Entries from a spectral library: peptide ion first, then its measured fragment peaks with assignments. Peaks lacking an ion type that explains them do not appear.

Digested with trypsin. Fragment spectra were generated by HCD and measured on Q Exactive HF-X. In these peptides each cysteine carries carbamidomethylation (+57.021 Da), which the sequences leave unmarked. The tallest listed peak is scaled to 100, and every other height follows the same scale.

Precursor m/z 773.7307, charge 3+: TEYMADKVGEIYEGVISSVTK
1381.744[21] y13,1237.598[17] b11,1195.662[8] y11,1124.514[25] b10,1082.584[35] y10,1045.043[34] y19^2
963.518[16] y18^2,919.521[46] y9,897.995[19] y17^2,790.479[72] y8,733.450[8] y7,634.387[39] y6
562.758[8] b10^2,521.300[38] y5,504.281[9] y5-17,434.269[14] y4,394.167[35] b3,350.140[8] int(YEG)
309.185[56] y6-17^2,293.119[14] int(EY),265.122[8] int(EY-28),248.165[14] y2,231.101[100] b2,203.105[73] a2
187.074[10] int(AD),147.115[16] y1,136.078[75] immonium Y,129.104[32] y1-18,104.055[8] immonium M,102.057[9] immonium E
Est. probability: 99%